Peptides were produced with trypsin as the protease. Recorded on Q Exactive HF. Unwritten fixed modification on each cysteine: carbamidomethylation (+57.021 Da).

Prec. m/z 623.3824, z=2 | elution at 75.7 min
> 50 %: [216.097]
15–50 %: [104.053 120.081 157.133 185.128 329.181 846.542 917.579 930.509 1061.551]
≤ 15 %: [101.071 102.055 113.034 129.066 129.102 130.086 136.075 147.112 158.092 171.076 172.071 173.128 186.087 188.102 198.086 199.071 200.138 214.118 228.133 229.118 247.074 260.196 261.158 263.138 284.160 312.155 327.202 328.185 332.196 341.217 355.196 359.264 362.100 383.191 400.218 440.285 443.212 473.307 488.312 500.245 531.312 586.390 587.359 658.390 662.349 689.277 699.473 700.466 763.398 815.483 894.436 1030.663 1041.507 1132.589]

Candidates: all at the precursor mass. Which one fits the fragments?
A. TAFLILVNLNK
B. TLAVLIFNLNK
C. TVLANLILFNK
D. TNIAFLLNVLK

Candidate D, TNIAFLLNVLK. Matched b and y ions stand at 3 for A, 2 for B, 2 for C and 12 for D.

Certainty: very high
Matched peaks:
120.08: Imm-F
129.10: y1-H2O
130.09: y1-NH3
147.11: y1
157.13: IA-CO internal
185.13: IA internal
188.10: a2
198.09: b2-H2O
199.07: b2-NH3
200.14: NI-CO internal
214.12: NV internal
216.10: b2
228.13: NI internal
260.20: y2
261.16: FL internal
312.16: b3-NH3
327.20: LNV internal
329.18: b3
332.20: IAF internal
341.22: LLN internal
359.26: y3
383.19: b4-NH3
400.22: b4
440.29: LLNV internal
473.31: y4
586.39: y5
699.47: y6
846.54: y7
917.58: y8
1030.66: y9